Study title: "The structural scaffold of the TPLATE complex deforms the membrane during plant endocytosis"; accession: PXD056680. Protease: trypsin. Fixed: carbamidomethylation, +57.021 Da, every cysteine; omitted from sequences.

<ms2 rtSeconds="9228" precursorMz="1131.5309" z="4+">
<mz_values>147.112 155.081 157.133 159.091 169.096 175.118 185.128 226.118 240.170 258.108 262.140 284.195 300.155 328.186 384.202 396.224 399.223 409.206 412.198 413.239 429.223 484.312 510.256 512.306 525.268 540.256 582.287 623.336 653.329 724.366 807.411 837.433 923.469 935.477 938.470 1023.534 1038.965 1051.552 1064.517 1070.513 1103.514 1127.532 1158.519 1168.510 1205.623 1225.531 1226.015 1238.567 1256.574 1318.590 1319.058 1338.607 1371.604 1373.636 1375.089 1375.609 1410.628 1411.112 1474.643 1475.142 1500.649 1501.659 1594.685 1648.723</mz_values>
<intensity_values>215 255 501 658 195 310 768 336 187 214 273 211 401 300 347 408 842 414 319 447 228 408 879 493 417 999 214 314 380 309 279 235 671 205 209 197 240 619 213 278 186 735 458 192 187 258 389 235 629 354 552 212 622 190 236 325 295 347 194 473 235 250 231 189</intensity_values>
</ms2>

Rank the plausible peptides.
ALVDLPAGWQPGIQEGAALWDEEWDKFEDEGFGNEITFDK
Chance of being right: 99%

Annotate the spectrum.
147.112: y1 | 155.081: int. PG | 157.133: a2 | 159.091: immonium W | 169.096: int. PA | 185.128: b2 | 226.118: int. QP | 258.108: int. QE | 262.140: y2 | 284.195: b3 | 328.186: int. LVD | 396.224: int. QPGI | 399.223: b4 | 409.206: y3 | 412.198: int. WQP | 484.312: a5 | 510.256: y4 | 512.306: b5 | 525.268: int. PGIQE | 540.256: int. PAGWQ | 582.287: int. PGIQEG | 623.336: y5 | 1038.965: y17(2+) | 1051.552: b10 | 1070.513: y9 | 1127.532: y10 | 1205.623: b12 | 1238.567: y11-H2O | 1256.574: y11 | 1371.604: y12 | 1375.089: y22(2+) | 1410.628: y23(2+) | 1474.643: y25(2+) | 1475.142: y25(2+) M+1 | 1500.649: y13 | 1501.659: y13 M+1 | 1594.685: y27-NH3(2+)

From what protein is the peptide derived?
Calcium-binding EF hand family protein (ATEH1, Q9LM78), residues 678 to 717; the same sequence is also encoded elsewhere (other genes: 4).

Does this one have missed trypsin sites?
1, located after K26.